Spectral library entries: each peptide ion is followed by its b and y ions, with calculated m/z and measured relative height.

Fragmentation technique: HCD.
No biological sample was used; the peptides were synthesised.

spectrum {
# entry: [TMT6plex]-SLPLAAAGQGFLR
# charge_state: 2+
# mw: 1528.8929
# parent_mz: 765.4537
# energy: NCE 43
m/z        Intensity  label
175.119    0.28       y1
288.203    0.05       y2
317.202    1.00       b1
430.286    0.33       b2
435.271    0.02       y3
492.293    0.03       y4
527.339    0.03       b3
620.352    0.01       y5
640.423    0.09       b4
677.373    0.03       y6
711.460    0.09       b5
748.410    0.04       y7
782.497    0.06       b6
819.447    0.05       y8
853.534    0.03       b7
890.484    0.06       y9
910.556    0.02       b8
1003.568   0.03       y10
1095.636   0.01       b10
1100.621   0.21       y11
1213.705   0.03       y12
}

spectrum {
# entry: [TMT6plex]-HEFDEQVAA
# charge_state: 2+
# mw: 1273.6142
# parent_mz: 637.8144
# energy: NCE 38
m/z        Intensity  label
161.092    0.16       y2
260.160    0.02       y3
367.229    0.21       b1
379.687    1.00       b4²⁺
444.208    0.80       b5²⁺
496.272    0.36       b2
508.238    0.75       b6²⁺
557.772    0.04       b7²⁺
643.340    0.27       b3
758.367    0.49       b4
887.410    0.56       b5
1015.468   0.48       b6
1114.537   0.03       b7
}

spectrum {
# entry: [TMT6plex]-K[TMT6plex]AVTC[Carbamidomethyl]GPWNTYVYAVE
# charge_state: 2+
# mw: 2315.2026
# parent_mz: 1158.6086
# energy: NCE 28
m/z        Intensity  label
247.129    0.05       y2
481.229    0.05       y4
587.428    0.04       b1
679.886    0.09       b8²⁺
736.908    0.13       b9²⁺
757.534    0.06       b3
787.432    0.33       b10²⁺
868.963    0.58       b11²⁺
918.498    1.00       b12²⁺
1000.029   0.52       b13²⁺
1018.612   0.04       b5
1035.548   0.53       b14²⁺
1075.633   0.04       b6
1085.082   0.19       b15²⁺
1358.766   0.04       b8
1472.808   0.03       b9
1573.856   0.03       b10
}

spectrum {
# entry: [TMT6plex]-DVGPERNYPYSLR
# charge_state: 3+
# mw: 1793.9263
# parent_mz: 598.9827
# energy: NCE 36
m/z        Intensity  label
175.119    0.93       y1
318.179    0.13       y5²⁺
345.197    0.53       b1
375.235    0.13       y3
442.245    0.27       b6²⁺
444.266    0.20       b2
499.267    0.27       b7²⁺
501.287    0.67       b3
534.783    0.33       y8²⁺
538.298    0.13       y4
580.799    0.47       b8²⁺
629.325    0.13       b9²⁺
635.351    0.87       y5
676.341    0.13       y11²⁺
710.857    0.33       b10²⁺
725.875    1.00       y12²⁺
727.382    0.40       b5
754.373    0.53       b11²⁺
798.414    0.27       y6
810.915    0.20       b12²⁺
912.457    0.27       y7
}

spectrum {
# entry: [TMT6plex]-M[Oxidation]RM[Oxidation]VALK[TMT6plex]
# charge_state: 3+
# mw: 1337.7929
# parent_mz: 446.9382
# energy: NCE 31
m/z        Intensity  label
245.184    0.09       y2²⁺
267.157    0.21       b2²⁺
330.236    0.05       y4²⁺
340.675    0.09       b3²⁺
376.276    1.00       y1
377.206    0.04       b1
390.209    0.03       b4²⁺
481.805    0.15       y6²⁺
489.360    0.99       y2
560.397    0.45       y3
659.465    0.31       y4
806.501    0.07       y5
}

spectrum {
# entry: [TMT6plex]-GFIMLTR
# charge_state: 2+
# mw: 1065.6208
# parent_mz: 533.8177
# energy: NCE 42
m/z        Intensity  label
175.119    0.88       y1
276.167    0.10       y2
287.192    0.17       b1
389.251    0.05       y3
434.260    0.65       b2
520.291    0.08       y4
547.344    1.00       b3
633.375    0.07       y5
678.385    0.71       b4
780.444    0.04       y6
791.469    0.11       b5
}

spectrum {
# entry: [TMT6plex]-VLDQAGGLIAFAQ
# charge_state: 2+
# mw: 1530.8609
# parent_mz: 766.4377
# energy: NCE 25
m/z        Intensity  label
147.076    0.61       y1
218.114    0.73       y2
365.182    0.20       y3
436.219    0.26       y4
756.445    0.20       b5
870.488    0.39       b7
983.572    1.00       b8
1096.656   0.57       b9
1167.693   0.76       b10
1314.762   0.43       b11
1385.799   0.24       b12
}

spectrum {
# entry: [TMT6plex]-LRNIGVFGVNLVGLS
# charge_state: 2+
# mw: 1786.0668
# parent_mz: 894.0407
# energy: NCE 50
m/z        Intensity  label
106.050    0.02       y1
219.134    0.04       y2
343.254    0.30       b1
499.355    0.21       b2
515.324    0.47       b7²⁺
543.835    1.00       b8²⁺
593.369    0.12       b9²⁺
613.398    0.13       b3
650.390    0.19       b10²⁺
726.482    0.05       b4
783.504    0.34       b5
882.572    0.25       b6
1029.641   0.09       b7
1086.662   0.36       b8
1185.731   0.03       b9
1299.773   0.07       b10
}